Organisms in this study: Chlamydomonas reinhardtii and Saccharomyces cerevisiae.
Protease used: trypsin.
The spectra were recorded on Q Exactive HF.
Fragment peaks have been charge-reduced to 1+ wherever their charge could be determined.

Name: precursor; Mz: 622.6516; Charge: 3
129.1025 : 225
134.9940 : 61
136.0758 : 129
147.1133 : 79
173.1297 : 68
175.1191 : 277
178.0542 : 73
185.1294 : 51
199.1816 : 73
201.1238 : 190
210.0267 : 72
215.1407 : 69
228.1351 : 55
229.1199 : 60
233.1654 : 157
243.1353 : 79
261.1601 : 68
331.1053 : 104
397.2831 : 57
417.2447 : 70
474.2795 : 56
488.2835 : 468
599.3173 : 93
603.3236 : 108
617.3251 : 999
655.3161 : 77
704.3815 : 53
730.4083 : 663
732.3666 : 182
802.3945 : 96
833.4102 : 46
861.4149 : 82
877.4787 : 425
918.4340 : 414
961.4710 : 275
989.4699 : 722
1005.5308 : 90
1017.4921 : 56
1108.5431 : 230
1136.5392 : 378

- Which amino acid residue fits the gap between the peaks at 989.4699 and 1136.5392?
  gap=147.0693; residue=phenylalanine (F); residue mass=147.0684

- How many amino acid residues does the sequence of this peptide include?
  16 amino acid residues.

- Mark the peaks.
  y1: 175.1191
y3: 417.2447
y4: 488.2835
y5: 617.3251
y6: 730.4083
y7: 877.4787
y9: 1005.5308
b4: 474.2795
b5: 603.3236
b6: 732.3666
b7: 861.4149
b8: 918.4340
b9: 989.4699
b10: 1136.5392
y5-H2O: 599.3173
a7: 833.4102
a9: 961.4710
a10: 1108.5431
int(AL): 185.1294
int(IE-CO): 215.1407
int(FI-CO): 233.1654
int(IE): 243.1353
int(FI): 261.1601

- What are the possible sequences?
  1. ARVFEEEGAFIEALER	99%

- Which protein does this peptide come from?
  Dihydroxy-acid dehydratase, mitochondrial (ILV3, P39522, Saccharomyces cerevisiae), residues 433 to 448.

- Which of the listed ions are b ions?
  b4, b5, b6, b7, b8, b9 and b10.

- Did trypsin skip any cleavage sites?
  Number missed: 1, directly after R2.

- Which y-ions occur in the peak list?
  y1, y3, y4, y5, y6, y7 and y9.